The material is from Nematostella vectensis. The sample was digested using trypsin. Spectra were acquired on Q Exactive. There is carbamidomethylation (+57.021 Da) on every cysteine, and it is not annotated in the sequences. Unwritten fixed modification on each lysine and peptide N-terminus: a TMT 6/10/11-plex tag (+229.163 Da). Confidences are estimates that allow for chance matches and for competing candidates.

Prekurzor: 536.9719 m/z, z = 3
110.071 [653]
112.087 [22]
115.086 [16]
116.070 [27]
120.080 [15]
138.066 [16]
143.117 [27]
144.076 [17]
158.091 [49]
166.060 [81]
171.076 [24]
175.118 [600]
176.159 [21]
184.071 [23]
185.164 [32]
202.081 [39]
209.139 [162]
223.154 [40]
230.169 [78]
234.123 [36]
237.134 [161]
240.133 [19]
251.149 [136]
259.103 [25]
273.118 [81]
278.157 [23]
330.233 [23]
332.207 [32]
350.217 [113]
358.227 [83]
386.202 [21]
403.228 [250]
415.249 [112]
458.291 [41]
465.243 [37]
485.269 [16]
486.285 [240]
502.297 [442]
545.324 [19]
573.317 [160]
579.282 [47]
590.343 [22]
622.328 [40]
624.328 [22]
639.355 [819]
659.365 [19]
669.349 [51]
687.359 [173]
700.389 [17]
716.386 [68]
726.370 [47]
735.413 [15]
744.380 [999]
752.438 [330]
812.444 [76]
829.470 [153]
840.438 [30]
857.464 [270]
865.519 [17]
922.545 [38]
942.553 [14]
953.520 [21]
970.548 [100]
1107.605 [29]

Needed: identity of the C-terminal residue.
R, that is, arginine.

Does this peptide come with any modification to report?
No, there is none to report.

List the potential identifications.
1. QGASNGIIHVIDR, probability 0.99

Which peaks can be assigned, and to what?
b(6) at 744.380, y(5) at 639.355, immonium H at 110.071, y(1) at 175.118, y(4) at 502.297, y(6) at 752.438, b(7) at 857.464, y(3) at 403.228, b(3) at 486.285, b(5) at 687.359, internal HV-CO at 209.139, internal HV at 237.134, b(4) at 573.317, a(7) at 829.470, internal IH at 251.149, internal IHV at 350.217, b(2) at 415.249, b(8) at 970.548, b(1) at 358.227, y(2)-NH3 at 273.118, cleaved tag at 230.169, a(6) at 716.386, b(5)-H2O at 669.349, y(1)-NH3 at 158.091, b(6)-H2O at 726.370, a(3) at 458.291, y(5)-NH3 at 622.328, internal IH-CO at 223.154, internal SN at 202.081, y(8) at 922.545, internal HVID at 465.243, b(7)-NH3 at 840.438, b(9) at 1107.605, internal SNG at 259.103, a(1) at 330.233, internal SN-H2O at 184.071, immonium R-NH3 at 112.087, y(3)-NH3 at 386.202, b(8)-NH3 at 953.520, a(4) at 545.324, a(5) at 659.365, y(7) at 865.519, y(4)-NH3 at 485.269, y(6)-NH3 at 735.413, a(8) at 942.553

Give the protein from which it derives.
FAS1 domain-containing protein (NEMVEDRAFT_v1g238669, A7RJ38), residues 236 to 248.

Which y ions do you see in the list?
y1, y3, y4, y5, y6, y7 and y8.

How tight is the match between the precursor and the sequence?
Calculation gives m/z 536.9722, hence an error of -0.5 ppm.